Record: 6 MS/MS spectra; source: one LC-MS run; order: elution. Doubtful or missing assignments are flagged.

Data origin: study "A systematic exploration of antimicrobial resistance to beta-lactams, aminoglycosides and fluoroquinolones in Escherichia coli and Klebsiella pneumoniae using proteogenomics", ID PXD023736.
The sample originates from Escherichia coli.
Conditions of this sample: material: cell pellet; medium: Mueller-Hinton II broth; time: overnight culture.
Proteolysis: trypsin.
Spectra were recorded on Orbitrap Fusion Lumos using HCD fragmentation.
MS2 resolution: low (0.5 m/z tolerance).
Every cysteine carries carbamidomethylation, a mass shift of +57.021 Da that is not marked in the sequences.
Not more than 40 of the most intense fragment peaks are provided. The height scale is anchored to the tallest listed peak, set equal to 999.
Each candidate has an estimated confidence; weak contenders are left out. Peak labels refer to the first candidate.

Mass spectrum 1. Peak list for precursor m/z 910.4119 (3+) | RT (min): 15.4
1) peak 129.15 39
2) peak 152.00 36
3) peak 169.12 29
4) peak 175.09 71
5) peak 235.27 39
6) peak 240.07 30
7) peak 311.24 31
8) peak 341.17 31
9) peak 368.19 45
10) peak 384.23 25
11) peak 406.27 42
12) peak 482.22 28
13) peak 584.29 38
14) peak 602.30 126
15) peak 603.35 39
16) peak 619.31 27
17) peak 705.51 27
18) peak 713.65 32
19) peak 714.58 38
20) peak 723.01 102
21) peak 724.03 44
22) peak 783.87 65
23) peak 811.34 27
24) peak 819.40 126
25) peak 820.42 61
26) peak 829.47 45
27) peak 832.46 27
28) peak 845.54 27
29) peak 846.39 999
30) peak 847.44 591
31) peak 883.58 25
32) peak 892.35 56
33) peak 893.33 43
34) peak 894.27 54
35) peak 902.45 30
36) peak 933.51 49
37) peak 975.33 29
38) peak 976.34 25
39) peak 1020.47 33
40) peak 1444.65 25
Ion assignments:
129.15: y(1)-H2O
175.09: y(3)²⁺
384.23: b(4)-H2O
406.27: y(4)
584.29: y(6)-H2O
602.30: y(6)
603.35: y(6) iso1
723.01: y(14)²⁺
829.47: y(17)²⁺
832.46: y(8)
933.51: y(9)
975.33: b(10)
1444.65: y(14)
Likeliest peptide: GDDNKN[+0.9840]SGDAPAAAPGNNETTEPVGTTK (confidence 50%); GDDN[+0.9840]KNSGDAPAAAPGNNETTEPVGTTK (confidence 25%)

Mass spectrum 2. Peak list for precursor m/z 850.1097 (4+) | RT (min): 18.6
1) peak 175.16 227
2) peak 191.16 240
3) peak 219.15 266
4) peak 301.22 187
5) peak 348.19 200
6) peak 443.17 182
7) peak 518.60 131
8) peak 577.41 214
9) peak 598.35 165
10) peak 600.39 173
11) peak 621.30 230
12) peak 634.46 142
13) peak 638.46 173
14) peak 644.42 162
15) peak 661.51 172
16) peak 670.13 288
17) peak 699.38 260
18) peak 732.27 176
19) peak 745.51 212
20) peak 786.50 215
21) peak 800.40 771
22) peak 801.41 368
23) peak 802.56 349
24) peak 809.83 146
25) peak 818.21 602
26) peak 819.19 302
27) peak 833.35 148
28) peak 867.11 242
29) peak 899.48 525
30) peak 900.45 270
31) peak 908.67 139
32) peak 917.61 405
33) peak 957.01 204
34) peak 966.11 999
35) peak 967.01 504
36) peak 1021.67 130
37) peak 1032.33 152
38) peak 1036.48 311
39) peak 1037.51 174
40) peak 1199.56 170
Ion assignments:
175.16: y(1)
191.16: a(2)
219.15: b(2)
348.19: b(3)
577.41: b(9)²⁺
598.35: y(5)
600.39: y(10)²⁺
634.46: b(10)²⁺
644.42: y(17)³⁺
670.13: b(11)²⁺
699.38: y(6)
800.40: y(7)
801.41: y(7) iso1
833.35: b(14)²⁺
867.11: y(15)²⁺
899.48: y(8)
900.45: y(8) iso1
917.61: y(16)²⁺
966.11: y(17)²⁺
1021.67: y(18)-H2O²⁺
1036.48: y(9)
1037.51: y(9) iso1
1199.56: y(10)
Likeliest peptide: M[+15.9949]AEENKW[+31.9898]TDNAEPTEDSSDYHVTTSQHAR (confidence 80%)

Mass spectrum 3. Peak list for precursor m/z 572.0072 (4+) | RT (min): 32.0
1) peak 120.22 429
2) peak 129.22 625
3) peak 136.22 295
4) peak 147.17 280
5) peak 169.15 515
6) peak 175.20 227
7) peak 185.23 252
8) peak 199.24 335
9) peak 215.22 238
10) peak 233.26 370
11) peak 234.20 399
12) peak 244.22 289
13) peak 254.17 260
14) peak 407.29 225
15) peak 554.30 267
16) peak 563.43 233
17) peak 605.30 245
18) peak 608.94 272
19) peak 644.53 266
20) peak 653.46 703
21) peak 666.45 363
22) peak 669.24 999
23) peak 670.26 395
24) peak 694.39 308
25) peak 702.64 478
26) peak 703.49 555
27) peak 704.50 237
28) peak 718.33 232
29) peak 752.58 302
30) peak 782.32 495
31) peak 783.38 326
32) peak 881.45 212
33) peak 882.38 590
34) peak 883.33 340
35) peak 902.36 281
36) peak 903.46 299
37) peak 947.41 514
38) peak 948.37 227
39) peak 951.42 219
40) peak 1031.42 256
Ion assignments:
120.22: imm F
129.22: y(1)-H2O
136.22: imm Y
147.17: y(1)
234.20: y(2)
407.29: b(3)
554.30: b(4) or y(4)-NH3
644.53: y(10)-H2O²⁺
653.46: y(10)²⁺
669.24: b(5)
670.26: b(5) iso1
702.64: y(11)²⁺
752.58: y(12)²⁺
782.32: b(6)
783.38: b(6) iso1
881.45: b(7)
951.42: y(7)
Likeliest peptide: KYDM[+15.9949]DLVVCGHHQDFW[+3.9949]SK (confidence 80%)

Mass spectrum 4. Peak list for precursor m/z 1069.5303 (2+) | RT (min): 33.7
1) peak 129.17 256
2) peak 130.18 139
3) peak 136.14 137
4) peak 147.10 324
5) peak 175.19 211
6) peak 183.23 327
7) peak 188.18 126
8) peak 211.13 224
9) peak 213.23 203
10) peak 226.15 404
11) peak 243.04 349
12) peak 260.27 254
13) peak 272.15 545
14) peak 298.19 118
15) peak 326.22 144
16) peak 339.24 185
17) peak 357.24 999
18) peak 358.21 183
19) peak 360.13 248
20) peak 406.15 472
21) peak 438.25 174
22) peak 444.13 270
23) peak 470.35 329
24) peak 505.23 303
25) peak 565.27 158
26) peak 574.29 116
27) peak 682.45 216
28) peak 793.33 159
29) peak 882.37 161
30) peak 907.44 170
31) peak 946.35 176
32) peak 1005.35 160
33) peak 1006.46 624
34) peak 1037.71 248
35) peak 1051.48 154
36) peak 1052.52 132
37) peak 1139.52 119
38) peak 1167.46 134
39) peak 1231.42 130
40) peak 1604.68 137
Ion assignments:
129.17: a(1) or y(1)-H2O
147.10: y(1)
260.27: y(2)
272.15: b(2)
339.24: y(3)-H2O
357.24: y(3)
358.21: y(3) iso1
444.13: b(4)
470.35: y(4)
505.23: y(9)²⁺
574.29: b(5)-NH3
682.45: y(6)
907.44: y(8)
946.35: b(8)
1231.42: b(11)
Likeliest peptide: RN[+0.9840]GDM[+15.9949]LNQPSTPQPDIPLK (confidence 98%)
Modifications: deamidation on N2 and oxidation on M5; Mass error: -0.6 ppm; Protein's organism: Escherichia coli

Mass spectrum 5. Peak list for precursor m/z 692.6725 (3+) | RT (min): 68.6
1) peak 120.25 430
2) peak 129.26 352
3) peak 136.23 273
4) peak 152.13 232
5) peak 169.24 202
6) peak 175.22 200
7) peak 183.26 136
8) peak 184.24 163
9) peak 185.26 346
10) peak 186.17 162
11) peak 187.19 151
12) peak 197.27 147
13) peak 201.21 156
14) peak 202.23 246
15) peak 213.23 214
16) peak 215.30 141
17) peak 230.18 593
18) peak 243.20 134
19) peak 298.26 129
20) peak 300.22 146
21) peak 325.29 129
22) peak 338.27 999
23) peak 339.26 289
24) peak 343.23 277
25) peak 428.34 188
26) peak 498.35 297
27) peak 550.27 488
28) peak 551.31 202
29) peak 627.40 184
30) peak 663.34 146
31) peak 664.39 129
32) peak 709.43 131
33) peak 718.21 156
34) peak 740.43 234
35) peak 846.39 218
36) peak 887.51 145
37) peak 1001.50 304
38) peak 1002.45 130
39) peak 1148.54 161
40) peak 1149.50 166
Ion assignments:
120.25: imm F
136.23: imm Y
175.22: y(1)
202.23: a(2)
230.18: b(2)
325.29: b(3)-H2O
338.27: y(2)
343.23: b(3)
550.27: y(4)
551.31: y(4) iso1
663.34: y(5)
718.21: y(12)²⁺
1149.50: y(9)
Likeliest peptide: NDIEGLATLFSN[+0.9840]HIPDYR (confidence 80%)

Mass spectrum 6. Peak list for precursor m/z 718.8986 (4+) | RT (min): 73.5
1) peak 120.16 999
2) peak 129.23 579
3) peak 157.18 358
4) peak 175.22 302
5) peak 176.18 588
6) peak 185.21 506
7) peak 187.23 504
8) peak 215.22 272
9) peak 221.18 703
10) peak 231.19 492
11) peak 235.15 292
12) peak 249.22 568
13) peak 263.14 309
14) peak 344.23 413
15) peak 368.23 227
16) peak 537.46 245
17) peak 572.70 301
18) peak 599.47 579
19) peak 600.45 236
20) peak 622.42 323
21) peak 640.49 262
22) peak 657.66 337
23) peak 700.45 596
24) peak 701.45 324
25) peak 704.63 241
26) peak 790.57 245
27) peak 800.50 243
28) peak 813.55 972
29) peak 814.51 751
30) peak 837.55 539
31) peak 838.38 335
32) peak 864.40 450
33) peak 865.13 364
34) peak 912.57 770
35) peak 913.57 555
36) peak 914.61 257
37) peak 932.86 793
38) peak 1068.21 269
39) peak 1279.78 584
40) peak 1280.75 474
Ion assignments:
120.16: imm F
157.18: y(1)-H2O
175.22: y(1)
221.18: a(2)
249.22: b(2)
344.23: b(3)-H2O
599.47: y(5)
600.45: y(5) iso1
622.42: y(17)³⁺
700.45: y(6)
701.45: y(6) iso1
790.57: y(22)³⁺
813.55: y(7)
864.40: y(16)²⁺
912.57: y(8)
913.57: y(8) iso1
932.86: y(17)²⁺
1068.21: y(20)²⁺
1280.75: y(12)
Likeliest peptide: FTIAASFGNVHGVYKPGN[+0.9840]VVLTPTILR (confidence 35%); FTIAASFGN[+0.9840]VHGVYKPGNVVLTPTILR (confidence 35%)